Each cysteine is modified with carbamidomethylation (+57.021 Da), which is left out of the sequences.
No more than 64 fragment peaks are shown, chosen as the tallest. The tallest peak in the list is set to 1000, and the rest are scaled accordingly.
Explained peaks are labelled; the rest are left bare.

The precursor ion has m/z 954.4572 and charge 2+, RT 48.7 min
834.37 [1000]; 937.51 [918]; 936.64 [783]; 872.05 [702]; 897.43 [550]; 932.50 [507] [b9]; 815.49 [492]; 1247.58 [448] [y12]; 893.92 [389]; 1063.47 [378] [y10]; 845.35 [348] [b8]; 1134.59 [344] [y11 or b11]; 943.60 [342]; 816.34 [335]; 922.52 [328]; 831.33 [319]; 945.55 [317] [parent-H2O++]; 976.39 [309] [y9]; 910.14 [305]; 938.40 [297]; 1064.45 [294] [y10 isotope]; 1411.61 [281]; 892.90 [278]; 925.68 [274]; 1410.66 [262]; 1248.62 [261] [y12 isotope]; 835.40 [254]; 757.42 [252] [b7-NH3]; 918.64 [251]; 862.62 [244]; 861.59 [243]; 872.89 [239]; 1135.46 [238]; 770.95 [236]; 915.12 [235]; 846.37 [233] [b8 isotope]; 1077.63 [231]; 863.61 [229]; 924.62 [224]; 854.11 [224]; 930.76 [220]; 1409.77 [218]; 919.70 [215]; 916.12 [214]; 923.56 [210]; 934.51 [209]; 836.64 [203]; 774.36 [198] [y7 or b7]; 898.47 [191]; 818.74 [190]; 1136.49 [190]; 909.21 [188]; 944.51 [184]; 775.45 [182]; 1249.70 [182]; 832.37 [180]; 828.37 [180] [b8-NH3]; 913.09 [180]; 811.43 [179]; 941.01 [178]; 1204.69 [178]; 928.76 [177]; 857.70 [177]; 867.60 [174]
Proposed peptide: NTFQAVLASSDSSSYAIF
Confidence: 0.65
Measured neutral mass: 1906.900 Da

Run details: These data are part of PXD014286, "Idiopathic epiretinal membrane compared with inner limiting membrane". The sample analysed here came from Homo sapiens. Conditions of this sample: material: epiretinal membrane; clinical group: idiopathic epiretinal membrane. Digestion was done with trypsin. Measured on Orbitrap Fusion (CID). Fragment tolerance: 0.5 m/z.